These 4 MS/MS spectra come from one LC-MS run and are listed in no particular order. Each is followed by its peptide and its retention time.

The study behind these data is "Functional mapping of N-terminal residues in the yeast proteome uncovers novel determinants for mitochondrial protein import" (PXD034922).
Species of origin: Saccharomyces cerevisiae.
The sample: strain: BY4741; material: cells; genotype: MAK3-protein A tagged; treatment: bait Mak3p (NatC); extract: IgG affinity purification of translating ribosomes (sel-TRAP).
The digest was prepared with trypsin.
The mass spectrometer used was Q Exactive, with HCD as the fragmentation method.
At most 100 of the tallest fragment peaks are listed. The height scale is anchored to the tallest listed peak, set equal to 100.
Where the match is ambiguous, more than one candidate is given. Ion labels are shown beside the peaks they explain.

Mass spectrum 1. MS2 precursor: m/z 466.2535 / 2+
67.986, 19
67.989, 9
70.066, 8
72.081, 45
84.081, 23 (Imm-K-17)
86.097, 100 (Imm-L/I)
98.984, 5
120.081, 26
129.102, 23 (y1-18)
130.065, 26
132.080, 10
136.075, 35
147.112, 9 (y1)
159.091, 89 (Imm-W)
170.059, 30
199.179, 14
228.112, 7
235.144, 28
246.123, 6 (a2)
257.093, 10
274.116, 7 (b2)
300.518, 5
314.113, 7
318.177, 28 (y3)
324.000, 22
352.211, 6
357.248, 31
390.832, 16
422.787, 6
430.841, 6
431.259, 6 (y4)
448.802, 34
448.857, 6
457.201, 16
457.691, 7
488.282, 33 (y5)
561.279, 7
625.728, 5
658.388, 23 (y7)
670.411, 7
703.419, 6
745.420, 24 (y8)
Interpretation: WSGIGIGNK - 0.99
Elution time: 36.9 minutes

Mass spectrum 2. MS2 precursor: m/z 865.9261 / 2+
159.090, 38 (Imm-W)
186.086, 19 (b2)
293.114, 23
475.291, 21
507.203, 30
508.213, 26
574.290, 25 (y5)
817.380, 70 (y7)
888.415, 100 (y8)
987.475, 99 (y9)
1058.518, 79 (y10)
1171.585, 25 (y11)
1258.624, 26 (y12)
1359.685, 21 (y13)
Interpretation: ANWTSLAVAQDVNGER - 0.99
Elution time: 51.0 minutes

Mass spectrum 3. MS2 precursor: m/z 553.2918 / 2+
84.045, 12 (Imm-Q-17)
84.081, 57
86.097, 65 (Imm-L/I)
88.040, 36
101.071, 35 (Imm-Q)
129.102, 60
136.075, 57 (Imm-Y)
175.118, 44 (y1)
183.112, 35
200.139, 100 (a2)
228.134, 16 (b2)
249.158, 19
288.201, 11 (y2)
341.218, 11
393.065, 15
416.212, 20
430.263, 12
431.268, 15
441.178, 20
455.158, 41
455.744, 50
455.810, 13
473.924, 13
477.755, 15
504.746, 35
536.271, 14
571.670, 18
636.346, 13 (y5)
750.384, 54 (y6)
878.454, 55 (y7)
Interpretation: NLQNNAYIR - 0.99
Elution time: 25.7 minutes

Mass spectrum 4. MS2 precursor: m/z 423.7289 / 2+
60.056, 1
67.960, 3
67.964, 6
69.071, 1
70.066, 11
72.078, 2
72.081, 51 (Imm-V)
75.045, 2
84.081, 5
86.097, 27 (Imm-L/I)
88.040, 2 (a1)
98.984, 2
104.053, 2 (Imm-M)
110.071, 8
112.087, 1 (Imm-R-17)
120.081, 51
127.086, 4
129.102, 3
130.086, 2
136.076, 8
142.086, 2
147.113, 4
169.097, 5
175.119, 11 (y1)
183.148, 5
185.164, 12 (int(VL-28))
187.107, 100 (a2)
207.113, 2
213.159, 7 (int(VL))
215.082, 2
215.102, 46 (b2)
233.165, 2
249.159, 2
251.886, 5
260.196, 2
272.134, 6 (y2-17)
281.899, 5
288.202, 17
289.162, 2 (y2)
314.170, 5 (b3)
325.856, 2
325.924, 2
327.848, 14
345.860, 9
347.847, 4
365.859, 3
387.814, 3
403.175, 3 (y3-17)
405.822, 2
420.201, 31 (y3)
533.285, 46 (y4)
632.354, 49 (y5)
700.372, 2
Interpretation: DVVLMNR - 0.99
Elution time: 33.0 minutes